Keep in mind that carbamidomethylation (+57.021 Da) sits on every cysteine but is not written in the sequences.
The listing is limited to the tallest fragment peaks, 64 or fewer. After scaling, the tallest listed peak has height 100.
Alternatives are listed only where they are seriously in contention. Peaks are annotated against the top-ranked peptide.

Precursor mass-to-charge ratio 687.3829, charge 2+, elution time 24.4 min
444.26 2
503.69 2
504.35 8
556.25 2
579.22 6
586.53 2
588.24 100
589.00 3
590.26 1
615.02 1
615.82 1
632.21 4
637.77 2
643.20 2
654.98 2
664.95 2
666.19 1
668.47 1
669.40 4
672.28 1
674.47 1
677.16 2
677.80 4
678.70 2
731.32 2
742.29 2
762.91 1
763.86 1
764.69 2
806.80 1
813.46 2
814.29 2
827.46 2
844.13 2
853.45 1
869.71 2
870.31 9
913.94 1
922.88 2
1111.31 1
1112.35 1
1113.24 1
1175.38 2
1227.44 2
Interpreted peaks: 504.35 y4; 632.21 y5 +Q; 1175.38 y10; 588.24 y10++; 870.31 b8; 827.46 y7-NH3; 579.22 y10-H2O++
Candidates, best first: {"VVPSM(+15.99)IVQPM(+15.99)IK": 0.99}
Modified residues: oxidation on M5 and oxidation on M10; Monoisotopic mass: 1372.7458 Da; Mass error: +3.9 ppm; Explained intensity: 67%; Bond coverage: 3 of 11; Species: Trichococcus patagoniensis; Order not fixed by the main ion series: P3-V7, P9-K12

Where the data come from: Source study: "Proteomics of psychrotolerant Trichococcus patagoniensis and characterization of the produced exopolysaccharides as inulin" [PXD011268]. The sample analysed here came from Trichococcus patagoniensis. Conditions of this sample: strain: DSM 18806T; material: cells; treatment: growth at 0 °C; extract: French press lysate, in-gel tryptic digest; fraction: gel slice c. Proteolysis was carried out with trypsin. Recorded with CID fragmentation (instrument: LTQ Orbitrap). Fragment m/z values are accurate only to about 0.5.